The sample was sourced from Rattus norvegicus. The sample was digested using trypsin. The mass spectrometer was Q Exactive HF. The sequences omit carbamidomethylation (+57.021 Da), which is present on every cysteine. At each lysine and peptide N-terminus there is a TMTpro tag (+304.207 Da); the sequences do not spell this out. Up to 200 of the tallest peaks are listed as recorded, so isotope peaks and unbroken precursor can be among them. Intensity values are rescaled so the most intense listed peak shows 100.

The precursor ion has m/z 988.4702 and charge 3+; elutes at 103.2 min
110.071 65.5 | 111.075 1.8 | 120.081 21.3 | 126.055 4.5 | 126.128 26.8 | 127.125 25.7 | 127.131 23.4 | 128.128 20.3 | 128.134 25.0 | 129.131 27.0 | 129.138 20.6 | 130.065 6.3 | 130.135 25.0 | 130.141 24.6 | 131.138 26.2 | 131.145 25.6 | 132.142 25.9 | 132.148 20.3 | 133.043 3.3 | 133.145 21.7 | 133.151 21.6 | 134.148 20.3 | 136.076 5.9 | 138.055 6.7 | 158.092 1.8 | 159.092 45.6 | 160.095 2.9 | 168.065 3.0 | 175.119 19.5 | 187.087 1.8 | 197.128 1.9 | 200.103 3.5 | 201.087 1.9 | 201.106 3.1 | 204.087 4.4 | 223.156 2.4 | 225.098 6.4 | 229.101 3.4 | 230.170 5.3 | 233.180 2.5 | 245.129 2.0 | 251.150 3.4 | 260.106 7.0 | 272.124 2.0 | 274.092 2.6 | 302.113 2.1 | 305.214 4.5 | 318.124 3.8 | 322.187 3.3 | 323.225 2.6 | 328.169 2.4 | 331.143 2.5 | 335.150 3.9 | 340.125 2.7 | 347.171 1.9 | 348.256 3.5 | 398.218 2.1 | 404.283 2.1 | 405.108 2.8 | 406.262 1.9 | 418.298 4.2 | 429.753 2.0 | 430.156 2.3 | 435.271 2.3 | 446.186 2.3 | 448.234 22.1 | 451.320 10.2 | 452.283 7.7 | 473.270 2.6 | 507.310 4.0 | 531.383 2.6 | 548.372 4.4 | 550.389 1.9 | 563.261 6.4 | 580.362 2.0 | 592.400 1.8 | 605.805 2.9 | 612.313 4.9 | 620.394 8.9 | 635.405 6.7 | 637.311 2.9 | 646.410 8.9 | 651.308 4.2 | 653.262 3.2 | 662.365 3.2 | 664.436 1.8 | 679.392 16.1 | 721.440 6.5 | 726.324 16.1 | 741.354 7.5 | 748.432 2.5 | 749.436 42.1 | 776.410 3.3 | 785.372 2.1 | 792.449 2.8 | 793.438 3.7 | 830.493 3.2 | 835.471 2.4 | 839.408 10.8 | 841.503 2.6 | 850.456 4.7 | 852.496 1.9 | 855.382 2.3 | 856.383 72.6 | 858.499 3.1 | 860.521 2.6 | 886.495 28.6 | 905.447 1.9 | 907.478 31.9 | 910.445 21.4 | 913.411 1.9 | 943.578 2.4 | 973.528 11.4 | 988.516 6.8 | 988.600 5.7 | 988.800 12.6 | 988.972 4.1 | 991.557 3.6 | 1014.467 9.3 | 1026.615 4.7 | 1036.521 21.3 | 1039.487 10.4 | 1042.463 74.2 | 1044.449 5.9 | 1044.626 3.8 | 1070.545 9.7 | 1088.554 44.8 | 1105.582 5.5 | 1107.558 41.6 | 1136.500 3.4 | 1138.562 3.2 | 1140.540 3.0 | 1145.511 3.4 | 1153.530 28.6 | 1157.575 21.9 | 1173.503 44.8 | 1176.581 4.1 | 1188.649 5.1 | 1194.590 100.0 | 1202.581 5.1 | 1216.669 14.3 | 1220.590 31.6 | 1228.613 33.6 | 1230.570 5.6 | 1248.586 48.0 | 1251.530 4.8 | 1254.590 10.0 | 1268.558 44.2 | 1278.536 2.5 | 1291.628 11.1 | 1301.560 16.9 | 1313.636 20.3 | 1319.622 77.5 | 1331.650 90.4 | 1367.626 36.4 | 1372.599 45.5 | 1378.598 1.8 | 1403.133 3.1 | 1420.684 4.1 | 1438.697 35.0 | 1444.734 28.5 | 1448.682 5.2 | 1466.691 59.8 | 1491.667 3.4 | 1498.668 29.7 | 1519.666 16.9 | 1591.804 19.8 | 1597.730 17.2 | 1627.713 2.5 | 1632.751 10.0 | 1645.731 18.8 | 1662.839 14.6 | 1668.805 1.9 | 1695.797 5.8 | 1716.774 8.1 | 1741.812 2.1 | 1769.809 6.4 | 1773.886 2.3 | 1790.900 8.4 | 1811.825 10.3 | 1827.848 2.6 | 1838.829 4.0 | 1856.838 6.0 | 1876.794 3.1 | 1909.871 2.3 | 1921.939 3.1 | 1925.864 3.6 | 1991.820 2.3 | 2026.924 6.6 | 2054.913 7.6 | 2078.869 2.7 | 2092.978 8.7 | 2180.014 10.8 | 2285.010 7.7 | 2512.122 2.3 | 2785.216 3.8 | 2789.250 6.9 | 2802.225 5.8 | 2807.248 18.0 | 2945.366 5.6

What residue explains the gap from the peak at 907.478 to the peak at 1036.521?
Gap 129.043: glutamate (E), residue mass 129.043.

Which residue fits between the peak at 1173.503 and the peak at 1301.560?
The distance between the peaks is 128.057, which fits the residue mass of glutamine (Q), 128.059.

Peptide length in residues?
It contains 22 residues.

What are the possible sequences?
FCEDWMQAFLHSAEGGNPFLFR 0.99

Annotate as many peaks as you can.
[(110.071, "H immonium"), (111.075, "H immonium isotope"), (120.081, "F immonium"), (126.128, "reporter"), (127.125, "reporter"), (127.131, "reporter"), (128.128, "reporter"), (128.134, "reporter"), (129.131, "reporter"), (129.138, "reporter"), (130.135, "reporter"), (130.141, "reporter"), (131.138, "reporter"), (131.145, "reporter"), (132.142, "reporter"), (132.148, "reporter"), (133.043, "C(cam) immonium"), (133.145, "reporter"), (133.151, "reporter"), (134.148, "reporter"), (158.092, "y1-17"), (159.092, "W immonium"), (160.095, "W immonium isotope"), (175.119, "y1"), (200.103, "QA internal"), (201.087, "AE internal"), (223.156, "LH-28 internal"), (225.098, "HS internal"), (245.129, "PF internal"), (251.150, "LH internal"), (260.106, "MQ internal"), (302.113, "DW internal"), (305.214, "cleaved tag"), (322.187, "y2"), (331.143, "MQA internal"), (347.171, "QAF internal"), (398.218, "FLH internal"), (405.108, "CED internal"), (435.271, "y3"), (446.186, "WMQ internal"), (452.283, "b1"), (612.313, "b2"), (662.365, "y5-17"), (679.392, "y5"), (741.354, "b3"), (776.410, "y6-17"), (793.438, "y6"), (850.456, "y7"), (856.383, "b4"), (907.478, "y8"), (1014.467, "a5"), (1036.521, "y9"), (1042.463, "b5"), (1107.558, "y10"), (1145.511, "a6"), (1173.503, "b6"), (1176.581, "y11-18"), (1194.590, "y11"), (1301.560, "b7"), (1313.636, "y12-18"), (1331.650, "y12"), (1372.599, "b8"), (1444.734, "y13"), (1491.667, "a9"), (1519.666, "b9"), (1591.804, "y14"), (1632.751, "b10"), (1662.839, "y15"), (1741.812, "a11"), (1769.809, "b11"), (1790.900, "y16"), (1838.829, "b12-18"), (1856.838, "b12"), (1909.871, "b13-18"), (1921.939, "y17"), (2285.010, "b17"), (2512.122, "y21")]

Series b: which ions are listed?
b1, b2, b3, b4, b5, b6, b7, b8, b9, b10, b11, b12 and b17.

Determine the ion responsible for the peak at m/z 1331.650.
That peak, m/z 1331.650, is y12: the last 12 residues (HSAEGGNPFLFR), charge 1+.

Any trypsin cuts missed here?
Zero.